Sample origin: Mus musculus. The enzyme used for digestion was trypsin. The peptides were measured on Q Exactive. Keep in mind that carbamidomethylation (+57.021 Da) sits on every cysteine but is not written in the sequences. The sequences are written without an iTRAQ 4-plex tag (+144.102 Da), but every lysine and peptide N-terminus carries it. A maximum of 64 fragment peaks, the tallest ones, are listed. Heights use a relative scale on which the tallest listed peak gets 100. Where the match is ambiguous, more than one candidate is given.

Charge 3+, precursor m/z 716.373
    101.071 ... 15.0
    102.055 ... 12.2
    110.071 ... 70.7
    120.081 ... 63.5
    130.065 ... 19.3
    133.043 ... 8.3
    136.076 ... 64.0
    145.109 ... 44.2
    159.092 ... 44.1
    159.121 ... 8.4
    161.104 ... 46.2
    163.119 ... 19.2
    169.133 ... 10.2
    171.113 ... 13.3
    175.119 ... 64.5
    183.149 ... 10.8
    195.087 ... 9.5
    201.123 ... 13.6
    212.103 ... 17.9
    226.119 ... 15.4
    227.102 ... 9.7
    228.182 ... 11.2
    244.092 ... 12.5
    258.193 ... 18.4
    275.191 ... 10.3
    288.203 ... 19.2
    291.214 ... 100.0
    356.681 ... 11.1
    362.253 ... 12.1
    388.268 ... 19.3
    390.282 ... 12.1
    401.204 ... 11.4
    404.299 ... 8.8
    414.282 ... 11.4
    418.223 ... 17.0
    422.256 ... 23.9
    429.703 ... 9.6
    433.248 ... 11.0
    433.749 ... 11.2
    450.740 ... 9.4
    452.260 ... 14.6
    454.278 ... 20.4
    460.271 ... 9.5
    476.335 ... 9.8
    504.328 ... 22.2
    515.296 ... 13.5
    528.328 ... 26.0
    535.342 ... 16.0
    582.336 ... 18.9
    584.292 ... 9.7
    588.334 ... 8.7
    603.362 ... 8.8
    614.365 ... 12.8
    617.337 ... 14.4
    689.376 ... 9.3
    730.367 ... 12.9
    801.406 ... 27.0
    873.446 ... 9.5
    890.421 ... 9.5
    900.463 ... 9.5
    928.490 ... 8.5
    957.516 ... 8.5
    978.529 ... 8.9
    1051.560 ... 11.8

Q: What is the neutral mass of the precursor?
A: It comes to 2146.097 Da, via (m/z − 1.00728) × 3.

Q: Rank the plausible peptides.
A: CIPSQAVAFTTYELMK
Confidence: 0.98

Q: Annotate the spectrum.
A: Q immonium = 101.071 | E immonium = 102.055 | F immonium = 120.081 | C(cam) immonium = 133.043 | Y immonium = 136.076 | tag ion = 145.109 | y1 = 291.214 | b2 = 418.223 | y2 = 422.256 | y3 = 535.342 | b4-H2O = 584.292 | b5 = 730.367 | b6 = 801.406 | b7 = 900.463 | y6 = 928.490

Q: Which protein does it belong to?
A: Solute carrier family 25 member 16 (Slc25a16, Q8C0K5), residues 311 to 326.

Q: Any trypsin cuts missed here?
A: No missed cleavages.

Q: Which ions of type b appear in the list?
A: b2, b5, b6 and b7.

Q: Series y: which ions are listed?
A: y1, y2, y3 and y6.